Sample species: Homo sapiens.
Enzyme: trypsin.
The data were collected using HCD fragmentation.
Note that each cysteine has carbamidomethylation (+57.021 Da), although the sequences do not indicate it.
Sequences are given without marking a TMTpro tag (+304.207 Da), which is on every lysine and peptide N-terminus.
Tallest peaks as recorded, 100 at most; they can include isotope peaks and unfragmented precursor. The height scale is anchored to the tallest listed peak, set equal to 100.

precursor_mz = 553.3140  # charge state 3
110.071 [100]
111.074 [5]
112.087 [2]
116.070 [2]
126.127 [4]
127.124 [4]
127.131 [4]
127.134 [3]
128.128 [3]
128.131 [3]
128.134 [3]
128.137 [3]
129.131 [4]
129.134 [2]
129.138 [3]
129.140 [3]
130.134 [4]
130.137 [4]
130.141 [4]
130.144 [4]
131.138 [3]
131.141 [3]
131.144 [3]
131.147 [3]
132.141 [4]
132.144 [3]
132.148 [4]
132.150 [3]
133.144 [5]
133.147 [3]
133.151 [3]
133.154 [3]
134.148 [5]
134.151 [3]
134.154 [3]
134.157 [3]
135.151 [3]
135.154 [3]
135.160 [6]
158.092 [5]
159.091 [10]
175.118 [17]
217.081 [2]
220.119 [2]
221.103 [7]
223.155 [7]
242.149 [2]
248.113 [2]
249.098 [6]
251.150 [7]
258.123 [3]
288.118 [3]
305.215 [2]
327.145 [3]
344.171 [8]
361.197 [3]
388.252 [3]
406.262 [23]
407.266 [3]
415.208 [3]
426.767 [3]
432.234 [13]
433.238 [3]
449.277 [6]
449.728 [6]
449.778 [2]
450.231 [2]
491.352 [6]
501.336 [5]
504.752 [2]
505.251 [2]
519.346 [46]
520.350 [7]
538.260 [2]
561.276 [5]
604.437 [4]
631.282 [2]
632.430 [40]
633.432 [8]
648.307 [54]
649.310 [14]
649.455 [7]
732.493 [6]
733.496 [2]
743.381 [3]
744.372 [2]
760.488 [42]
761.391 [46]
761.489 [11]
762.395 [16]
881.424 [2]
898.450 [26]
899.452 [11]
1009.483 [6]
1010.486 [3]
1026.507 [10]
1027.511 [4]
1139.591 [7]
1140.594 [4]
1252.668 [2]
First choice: TILQHLSEAWR
ID confidence: confident
Modifications: only the fixed ones
Theoretical neutral mass: 1656.9272 Da
Precursor mass error: -4.3 ppm
Share of listed intensity explained: 96%
Cleavages seen: 10 of 10
Protein: Pre-mRNA-processing-splicing factor 8 (PRPF8, Q6P2Q9)
Protein positions: 708-718
Taxon: Homo sapiens
Precursor neutral mass: 1656.920 Da
Stretches of unproven order: none
Peak identities: 110.07: Imm-H; 111.07: Imm-H iso1; 112.09: Imm-R-NH3; 126.13: reporter ion; 127.12: reporter ion; 127.13: reporter ion; 127.13: reporter ion; 128.13: reporter ion; 128.13: reporter ion; 128.13: reporter ion; 128.14: reporter ion; 129.13: reporter ion; 129.13: reporter ion; 129.14: reporter ion; 129.14: reporter ion; 130.13: reporter ion; 130.14: reporter ion; 130.14: reporter ion; 130.14: reporter ion; 131.14: reporter ion; 131.14: reporter ion; 131.14: reporter ion; 131.15: reporter ion; 132.14: reporter ion; 132.14: reporter ion; 132.15: reporter ion; 132.15: reporter ion; 133.14: reporter ion; 133.15: reporter ion; 133.15: reporter ion; 133.15: reporter ion; 134.15: reporter ion; 134.15: reporter ion; 134.15: reporter ion; 134.16: reporter ion; 135.15: reporter ion; 135.15: reporter ion; 135.16: reporter ion; 158.09: y1-NH3; 159.09: Imm-W; 175.12: y1; 217.08: int(SE); 223.16: int(HL-CO); 242.15: int(LQ); 251.15: int(HL); 258.12: int(AW); 288.12: int(SEA); 305.22: intact tag; 344.17: y2-NH3; 361.20: y2; 406.26: b1; 407.27: b1 iso1; 415.21: y3-NH3; 432.23: y3; 433.24: y3 iso1; 449.28: b5++; 449.73: y7++; 449.78: b5++ iso1; 450.23: y7++ iso1; 491.35: a2; 501.34: b2-H2O; 504.75: y8-H2O++; 505.25: y8-H2O++ iso1; 519.35: b2; 520.35: b2 iso1; 561.28: y4; 604.44: a3; 631.28: y5-NH3; 632.43: b3; 633.43: b3 iso1; 648.31: y5; 649.31: y5 iso1; 732.49: a4; 733.50: a4 iso1; 743.38: y6-H2O; 744.37: y6-NH3; 760.49: b4; 761.39: y6; 761.49: b4 iso1; 762.40: y6 iso1; 881.42: y7-NH3; 898.45: y7; 899.45: y7 iso1; 1009.48: y8-NH3; 1010.49: y8-NH3 iso1; 1026.51: y8; 1027.51: y8 iso1; 1139.59: y9; 1140.59: y9 iso1; 1252.67: y10